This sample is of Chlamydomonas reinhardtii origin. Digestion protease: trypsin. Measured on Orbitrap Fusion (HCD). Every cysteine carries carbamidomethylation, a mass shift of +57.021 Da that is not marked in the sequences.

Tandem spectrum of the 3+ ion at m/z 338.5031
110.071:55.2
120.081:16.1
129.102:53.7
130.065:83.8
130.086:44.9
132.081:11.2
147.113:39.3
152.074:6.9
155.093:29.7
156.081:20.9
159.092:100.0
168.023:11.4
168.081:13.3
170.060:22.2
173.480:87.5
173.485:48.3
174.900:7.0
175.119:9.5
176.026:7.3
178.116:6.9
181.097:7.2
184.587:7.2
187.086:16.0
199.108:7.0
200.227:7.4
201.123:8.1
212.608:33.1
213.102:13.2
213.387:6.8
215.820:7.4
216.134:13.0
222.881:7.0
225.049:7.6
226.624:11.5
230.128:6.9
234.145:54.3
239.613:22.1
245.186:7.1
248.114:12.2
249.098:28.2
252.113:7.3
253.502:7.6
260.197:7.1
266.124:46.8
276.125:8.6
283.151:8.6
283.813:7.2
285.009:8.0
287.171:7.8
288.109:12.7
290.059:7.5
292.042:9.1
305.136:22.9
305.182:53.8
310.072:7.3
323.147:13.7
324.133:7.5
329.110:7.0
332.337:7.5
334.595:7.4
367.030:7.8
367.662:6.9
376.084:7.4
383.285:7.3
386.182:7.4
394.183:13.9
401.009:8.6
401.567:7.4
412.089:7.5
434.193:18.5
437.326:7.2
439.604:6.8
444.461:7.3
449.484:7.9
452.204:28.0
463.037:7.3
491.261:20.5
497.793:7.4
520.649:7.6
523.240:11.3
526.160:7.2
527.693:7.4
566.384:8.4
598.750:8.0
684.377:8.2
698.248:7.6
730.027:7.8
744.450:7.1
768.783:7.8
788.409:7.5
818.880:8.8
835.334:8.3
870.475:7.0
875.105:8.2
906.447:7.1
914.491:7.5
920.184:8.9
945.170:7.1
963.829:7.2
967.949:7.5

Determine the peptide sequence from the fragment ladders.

The precursor is at m/z 338.5031, its charge is 3+, and its neutral mass is 1012.487 Da.

Take water plus a proton (19.018) as the start and read the y series from the C-terminus:
y1 147.113: +128.095 = K
y2 234.145: +87.032 = S
y3 305.182: +71.037 = A
y4 491.261: +186.079 = W
The last y ion falls 522.23 short of MH+, which corresponds to a gap, left open

We read the b series from the N-terminus, starting from a proton (1.007):
b2 266.124: +265.117 = tentatively H + Q, order unknown
b3 452.204: +186.080 = W
b4 523.240: +71.036 = A

Sequence with mass gaps: <265.117>WAWASK.

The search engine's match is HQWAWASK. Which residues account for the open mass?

265.117 Da is HQ, whose residues add up to 265.117.
Calculated mass 1012.488 Da; observed 1012.487 Da.

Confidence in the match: very strong
Ions assigned: 147.113 (y1), 234.145 (y2), 305.182 (y3), 491.261 (y4), 266.124 (b2), 452.204 (b3), 523.240 (b4), 129.102 (y1-18), 130.086 (y1-17), 216.134 (y2-18), 287.171 (y3-18), 248.114 (b2-18), 249.098 (b2-17), 386.182 (int. QWA), 110.071 (imm. H), 159.092 (imm. W)